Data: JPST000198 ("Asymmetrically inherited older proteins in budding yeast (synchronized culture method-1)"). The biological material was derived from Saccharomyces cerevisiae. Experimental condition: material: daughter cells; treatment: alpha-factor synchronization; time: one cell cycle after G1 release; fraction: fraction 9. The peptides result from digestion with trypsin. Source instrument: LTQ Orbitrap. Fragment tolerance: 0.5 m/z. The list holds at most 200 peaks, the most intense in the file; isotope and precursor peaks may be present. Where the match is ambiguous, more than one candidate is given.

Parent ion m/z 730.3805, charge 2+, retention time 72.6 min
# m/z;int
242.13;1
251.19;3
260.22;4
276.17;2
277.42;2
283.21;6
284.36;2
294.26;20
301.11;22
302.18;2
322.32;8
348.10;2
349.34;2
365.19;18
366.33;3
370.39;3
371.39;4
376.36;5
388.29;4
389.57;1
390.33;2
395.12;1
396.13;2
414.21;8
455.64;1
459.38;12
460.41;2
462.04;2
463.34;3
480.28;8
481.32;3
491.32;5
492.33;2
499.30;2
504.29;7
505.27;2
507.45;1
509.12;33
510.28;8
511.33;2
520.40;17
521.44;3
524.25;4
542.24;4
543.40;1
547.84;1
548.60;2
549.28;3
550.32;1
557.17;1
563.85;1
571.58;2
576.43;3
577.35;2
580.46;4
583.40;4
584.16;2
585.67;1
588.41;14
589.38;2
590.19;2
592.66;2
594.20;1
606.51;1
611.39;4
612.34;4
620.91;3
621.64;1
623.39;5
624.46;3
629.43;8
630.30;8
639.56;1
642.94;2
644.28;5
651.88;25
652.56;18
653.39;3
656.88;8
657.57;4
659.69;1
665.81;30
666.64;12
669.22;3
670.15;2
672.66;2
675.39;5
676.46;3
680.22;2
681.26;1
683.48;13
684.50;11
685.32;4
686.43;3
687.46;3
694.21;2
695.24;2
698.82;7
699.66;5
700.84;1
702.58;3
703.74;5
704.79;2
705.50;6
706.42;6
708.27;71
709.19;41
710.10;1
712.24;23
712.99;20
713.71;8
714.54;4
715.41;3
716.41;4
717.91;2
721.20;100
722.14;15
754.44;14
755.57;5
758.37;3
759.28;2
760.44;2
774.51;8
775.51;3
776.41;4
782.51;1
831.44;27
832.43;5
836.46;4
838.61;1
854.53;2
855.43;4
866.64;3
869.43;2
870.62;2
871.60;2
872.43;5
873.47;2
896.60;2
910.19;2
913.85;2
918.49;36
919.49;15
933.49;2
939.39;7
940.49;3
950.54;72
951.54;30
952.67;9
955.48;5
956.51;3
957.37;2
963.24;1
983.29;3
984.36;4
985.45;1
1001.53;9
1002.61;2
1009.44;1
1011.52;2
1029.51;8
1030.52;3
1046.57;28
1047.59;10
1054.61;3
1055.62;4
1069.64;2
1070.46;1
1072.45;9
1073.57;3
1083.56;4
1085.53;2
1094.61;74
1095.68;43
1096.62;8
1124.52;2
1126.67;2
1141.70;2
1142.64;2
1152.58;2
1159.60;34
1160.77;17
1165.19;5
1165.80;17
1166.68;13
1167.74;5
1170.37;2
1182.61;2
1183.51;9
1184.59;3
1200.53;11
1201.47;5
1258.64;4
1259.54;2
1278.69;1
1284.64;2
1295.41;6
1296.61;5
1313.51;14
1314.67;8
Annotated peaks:
ion	m/z
y2	260.22
y3	388.29
y4	459.38
y5	588.41
y6	774.51
y7	831.44
y8	918.49
y9	1046.57
y10	1159.60
y11	1258.64
y11²⁺	630.30
b3	301.11
b4	414.21
b5	542.24
b8	872.43
b9	1001.53
b10	1072.45
b11	1200.53
b12	1313.51
y9-NH3	1029.51
y10-H2O	1141.70
b3-H2O	283.21
b5-H2O	524.25
b6-H2O	611.39
b8-NH3	855.43
b11-H2O	1182.61
b11-NH3	1183.51
precursor-H2O²⁺	721.20
y4 isotope	460.41
b5 isotope	543.40
y5 isotope	589.38
y6 isotope	775.51
y7 isotope	832.43
b8 isotope	873.47
y8 isotope	919.49
b9 isotope	1002.61
y9-NH3 isotope	1030.52
y9 isotope	1047.59
b10 isotope	1073.57
y10-H2O isotope	1142.64
y10 isotope	1160.77
b11-NH3 isotope	1184.59
b11 isotope	1201.47
y11 isotope	1259.54
b12 isotope	1314.67
Likeliest peptide: NSVLQSGWEAQIK [near certain, 99%]
PTMs: none; Molecular formula: C64H102N18O21; Calculated monoisotopic mass: 1458.7467 Da; Share of listed intensity explained: 32%; Source protein: AMP deaminase (AMD1, P15274); Position in protein: 743-755; Measured neutral mass: 1458.746 Da; Order not fixed by the main ion series: N1-S2